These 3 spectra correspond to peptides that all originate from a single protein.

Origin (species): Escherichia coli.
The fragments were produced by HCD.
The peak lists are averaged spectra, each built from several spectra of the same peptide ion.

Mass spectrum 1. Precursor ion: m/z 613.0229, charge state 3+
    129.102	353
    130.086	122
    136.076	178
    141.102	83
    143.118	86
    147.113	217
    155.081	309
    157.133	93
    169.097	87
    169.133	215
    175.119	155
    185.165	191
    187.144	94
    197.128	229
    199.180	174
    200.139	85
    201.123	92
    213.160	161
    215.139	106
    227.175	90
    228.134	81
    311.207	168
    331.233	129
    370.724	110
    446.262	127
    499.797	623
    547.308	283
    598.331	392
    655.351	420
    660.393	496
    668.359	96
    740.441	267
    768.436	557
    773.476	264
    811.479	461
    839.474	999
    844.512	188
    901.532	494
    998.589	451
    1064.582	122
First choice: NIRVN[Deamidated]GIAPGAILTDALK
Certainty: fairly high, 95%
Matched peaks: y1-H2O = 129.102 | y1-NH3 = 130.086 | int(AP-CO) = 141.102 | y1 = 147.113 | int(PG) = 155.081 | int(AP) = 169.097 | int(LT-CO) = 187.144 | int(LT-H2O) = 197.128 | int(IL-CO) = 199.180 | a2 = 200.139 | int(LT) = 215.139 | int(IL) = 227.175 | b2 = 228.134 | y3 = 331.233 | y4 = 446.262 | y10^2+ = 499.797 | y5 = 547.308 | b5 = 598.331 | b6 = 655.351 | y6 = 660.393 | a7 = 740.441 | b7 = 768.436 | y7 = 773.476 | a8 = 811.479 | b8 = 839.474 | y8 = 844.512 | y9 = 901.532 | y10 = 998.589 | b11 = 1064.582

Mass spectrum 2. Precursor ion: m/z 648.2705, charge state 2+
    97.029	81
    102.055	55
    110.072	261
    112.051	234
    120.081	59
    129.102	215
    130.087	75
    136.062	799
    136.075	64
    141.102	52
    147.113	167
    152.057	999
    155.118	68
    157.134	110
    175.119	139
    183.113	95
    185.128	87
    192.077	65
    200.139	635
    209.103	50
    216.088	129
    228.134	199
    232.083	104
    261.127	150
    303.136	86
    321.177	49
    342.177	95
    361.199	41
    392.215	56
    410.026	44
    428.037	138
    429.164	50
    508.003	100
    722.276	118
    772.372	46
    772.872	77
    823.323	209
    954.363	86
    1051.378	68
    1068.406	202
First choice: NINMTSY[Phospho]ASSK
Certainty: high, 98%
Matched peaks: y1-H2O = 129.102 | y1-NH3 = 130.087 | immonium Y = 136.075 | y1 = 147.113 | a2 = 200.139 | b2 = 228.134 | y3 = 321.177 | b3 = 342.177 | y4 = 392.215 | y6 = 722.276 | y7 = 823.323 | y8 = 954.363 | y9-NH3 = 1051.378 | y9 = 1068.406

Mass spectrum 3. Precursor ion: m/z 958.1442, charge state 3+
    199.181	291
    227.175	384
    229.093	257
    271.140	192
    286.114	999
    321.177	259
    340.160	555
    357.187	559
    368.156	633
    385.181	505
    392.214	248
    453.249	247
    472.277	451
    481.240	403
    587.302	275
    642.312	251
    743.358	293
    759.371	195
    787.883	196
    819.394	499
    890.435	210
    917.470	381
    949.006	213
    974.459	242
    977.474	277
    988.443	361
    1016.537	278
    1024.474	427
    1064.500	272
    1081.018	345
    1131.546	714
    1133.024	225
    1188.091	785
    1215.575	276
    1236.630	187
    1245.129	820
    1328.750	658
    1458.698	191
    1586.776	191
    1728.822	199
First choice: NGGGVILTITSMAAENKNINMTSYASSK
Certainty: high, 99%
Matched peaks: int(IL-CO) = 199.181 | int(IL) = 227.175 | b3 = 229.093 | int(GGGV) = 271.140 | b4 = 286.114 | y3 = 321.177 | a5 = 357.187 | b5-NH3 = 368.156 | b5 = 385.181 | y4 = 392.214 | b6-NH3 = 481.240 | y6 = 642.312 | y7 = 743.358 | y9 = 988.443 | y19^2+ = 1024.474 | y20^2+ = 1081.018 | y21^2+ = 1131.546 | y22^2+ = 1188.091 | y11 = 1215.575 | y16 = 1728.822

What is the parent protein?
7alpha-hydroxysteroid dehydrogenase (hdhA, P0AET8).

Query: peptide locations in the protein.
NGGGVILTITSMAAENKNINMTSYASSK (136-163), NINMTSYASSK (153-163), NIRVNGIAPGAILTDALK (181-198).

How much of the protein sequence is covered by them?
Covered: 46 of 255 residues = 18%.